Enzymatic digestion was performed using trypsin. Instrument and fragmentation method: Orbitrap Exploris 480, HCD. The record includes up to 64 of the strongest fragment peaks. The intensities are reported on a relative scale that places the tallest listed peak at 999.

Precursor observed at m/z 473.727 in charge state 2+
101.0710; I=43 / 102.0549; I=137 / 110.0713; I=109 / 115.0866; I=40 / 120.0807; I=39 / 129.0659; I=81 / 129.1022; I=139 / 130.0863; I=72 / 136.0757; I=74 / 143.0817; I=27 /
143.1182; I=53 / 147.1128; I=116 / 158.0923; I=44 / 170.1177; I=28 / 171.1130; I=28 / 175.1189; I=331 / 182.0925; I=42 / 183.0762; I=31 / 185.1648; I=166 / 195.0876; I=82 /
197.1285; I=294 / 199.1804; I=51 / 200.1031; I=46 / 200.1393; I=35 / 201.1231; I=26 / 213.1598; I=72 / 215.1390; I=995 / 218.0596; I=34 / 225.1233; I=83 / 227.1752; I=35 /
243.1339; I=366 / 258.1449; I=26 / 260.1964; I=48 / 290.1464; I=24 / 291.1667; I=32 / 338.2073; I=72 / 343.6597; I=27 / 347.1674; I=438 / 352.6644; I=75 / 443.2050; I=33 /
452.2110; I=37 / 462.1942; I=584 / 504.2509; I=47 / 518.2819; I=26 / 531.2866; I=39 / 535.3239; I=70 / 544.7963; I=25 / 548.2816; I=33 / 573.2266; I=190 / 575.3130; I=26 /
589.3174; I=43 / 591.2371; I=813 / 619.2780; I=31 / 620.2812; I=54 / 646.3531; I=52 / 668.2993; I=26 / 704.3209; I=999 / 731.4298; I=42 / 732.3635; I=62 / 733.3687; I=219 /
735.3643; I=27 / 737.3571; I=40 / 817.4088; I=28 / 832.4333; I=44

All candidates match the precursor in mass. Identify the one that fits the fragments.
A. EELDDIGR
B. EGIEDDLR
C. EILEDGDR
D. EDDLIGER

It's C: EILEDGDR.

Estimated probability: 0.99
Labelled peaks: a1 = 102.0549 | y1-NH3 = 158.0923 | y1 = 175.1189 | int(IL-CO) = 199.1804 | a2 = 215.1390 | b2-H2O = 225.1233 | int(IL) = 227.1752 | b2 = 243.1339 | y2 = 290.1464 | b3-H2O = 338.2073 | y6-H2O++ = 343.6597 | y3 = 347.1674 | y6++ = 352.6644 | y4 = 462.1942 | y5-H2O = 573.2266 | y5 = 591.2371 | y6 = 704.3209 | y7 = 817.4088